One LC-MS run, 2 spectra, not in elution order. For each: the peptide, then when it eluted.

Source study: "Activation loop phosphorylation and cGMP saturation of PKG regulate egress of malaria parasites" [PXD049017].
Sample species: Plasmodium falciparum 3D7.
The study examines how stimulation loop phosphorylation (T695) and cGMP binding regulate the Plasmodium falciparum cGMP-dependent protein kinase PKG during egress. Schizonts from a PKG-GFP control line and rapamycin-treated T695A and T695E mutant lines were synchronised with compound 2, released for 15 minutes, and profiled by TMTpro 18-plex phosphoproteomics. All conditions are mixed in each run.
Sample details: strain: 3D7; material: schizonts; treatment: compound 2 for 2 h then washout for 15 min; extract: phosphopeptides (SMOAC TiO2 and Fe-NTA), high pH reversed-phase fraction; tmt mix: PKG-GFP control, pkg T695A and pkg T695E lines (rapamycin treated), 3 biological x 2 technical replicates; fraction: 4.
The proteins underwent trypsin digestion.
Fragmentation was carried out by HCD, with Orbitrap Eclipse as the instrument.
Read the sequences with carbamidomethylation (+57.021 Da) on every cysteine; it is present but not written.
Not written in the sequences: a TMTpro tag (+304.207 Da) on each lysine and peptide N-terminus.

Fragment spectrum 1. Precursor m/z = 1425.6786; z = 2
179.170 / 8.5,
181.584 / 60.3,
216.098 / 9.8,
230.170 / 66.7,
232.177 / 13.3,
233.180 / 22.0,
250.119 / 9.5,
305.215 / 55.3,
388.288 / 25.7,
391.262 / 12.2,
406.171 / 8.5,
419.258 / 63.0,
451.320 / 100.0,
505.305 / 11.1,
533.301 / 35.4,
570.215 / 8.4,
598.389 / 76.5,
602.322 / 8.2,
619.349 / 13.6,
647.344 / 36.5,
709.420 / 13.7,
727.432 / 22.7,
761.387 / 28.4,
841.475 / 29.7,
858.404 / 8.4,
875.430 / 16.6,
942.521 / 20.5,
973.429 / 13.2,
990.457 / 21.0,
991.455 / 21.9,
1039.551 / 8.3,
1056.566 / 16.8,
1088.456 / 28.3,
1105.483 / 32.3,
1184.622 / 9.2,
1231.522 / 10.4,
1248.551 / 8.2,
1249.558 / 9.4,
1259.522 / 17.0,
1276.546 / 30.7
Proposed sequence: NNNNNDDGNINYQNTNEFK (prob. 0.99)
Annotation:
216.098	int(NT)
305.215	tag ion
391.262	a1
406.171	int(NYQ)
419.258	b1
451.320	y1
505.305	a2
533.301	b2
598.389	y2
619.349	a3
647.344	b3
709.420	y3-H2O
727.432	y3
761.387	b4
841.475	y4
858.404	b5-NH3
875.430	b5
942.521	y5
973.429	b6-NH3
990.457	b6
991.455	b6 isotope
1056.566	y6
1088.456	b7-NH3
1105.483	b7
1184.622	y7
1248.551	a9
1249.558	a9 isotope
1259.522	b9-NH3
1276.546	b9
RT: 60.1 min

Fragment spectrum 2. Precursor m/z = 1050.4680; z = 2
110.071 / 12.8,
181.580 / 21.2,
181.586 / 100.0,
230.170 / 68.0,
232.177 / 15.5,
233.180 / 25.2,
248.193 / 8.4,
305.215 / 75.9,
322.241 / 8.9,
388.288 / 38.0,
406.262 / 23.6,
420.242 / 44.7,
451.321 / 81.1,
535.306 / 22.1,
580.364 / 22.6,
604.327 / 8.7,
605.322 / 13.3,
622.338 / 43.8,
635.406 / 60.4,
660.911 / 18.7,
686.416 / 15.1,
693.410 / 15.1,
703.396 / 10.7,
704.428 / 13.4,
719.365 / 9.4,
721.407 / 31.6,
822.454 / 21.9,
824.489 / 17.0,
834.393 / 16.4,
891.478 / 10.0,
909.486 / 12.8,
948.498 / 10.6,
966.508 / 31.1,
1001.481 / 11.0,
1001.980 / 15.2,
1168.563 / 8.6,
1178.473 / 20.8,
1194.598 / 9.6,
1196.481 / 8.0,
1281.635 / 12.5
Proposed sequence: DGQNDS(ph)CDMLEK (prob. 0.99)
Annotation:
305.215	tag ion
420.242	b1
451.321	y1
580.364	y2
605.322	b3
719.365	b4
824.489	y4
834.393	b5
1001.481	p-H3PO4++
1001.980	p-H3PO4++ isotope
1168.563	y7-H3PO4
1178.473	b8-H3PO4
RT: 71.8 min